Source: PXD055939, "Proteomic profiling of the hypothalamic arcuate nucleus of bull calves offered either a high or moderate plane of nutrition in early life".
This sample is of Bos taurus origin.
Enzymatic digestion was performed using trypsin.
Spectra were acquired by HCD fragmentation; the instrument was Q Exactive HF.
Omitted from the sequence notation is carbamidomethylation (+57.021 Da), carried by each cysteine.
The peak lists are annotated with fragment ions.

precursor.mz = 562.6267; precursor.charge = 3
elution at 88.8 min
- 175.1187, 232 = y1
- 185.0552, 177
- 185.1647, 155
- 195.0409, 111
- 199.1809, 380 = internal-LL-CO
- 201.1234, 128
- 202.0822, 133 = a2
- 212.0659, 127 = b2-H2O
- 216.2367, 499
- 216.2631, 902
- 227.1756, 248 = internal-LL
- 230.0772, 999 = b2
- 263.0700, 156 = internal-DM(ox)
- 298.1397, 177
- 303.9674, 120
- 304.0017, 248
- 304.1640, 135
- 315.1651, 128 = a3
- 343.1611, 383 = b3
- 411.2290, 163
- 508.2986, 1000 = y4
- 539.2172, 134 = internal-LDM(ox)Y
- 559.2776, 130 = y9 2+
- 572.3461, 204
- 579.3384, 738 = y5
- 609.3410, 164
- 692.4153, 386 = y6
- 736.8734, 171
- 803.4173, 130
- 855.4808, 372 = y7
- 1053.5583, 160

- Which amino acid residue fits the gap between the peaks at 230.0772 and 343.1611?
  The peaks are 113.0839 apart, matching leucine or isoleucine (L/I) with residue mass 113.0841.

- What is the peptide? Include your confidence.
  DNLLLDM(ox)YLAPHVR [0.99]

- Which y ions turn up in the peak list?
  y1, y4, y5, y6, y7 and y9.

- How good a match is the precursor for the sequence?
  Using the theoretical m/z of 562.6275, one obtains an error of -1.4 ppm.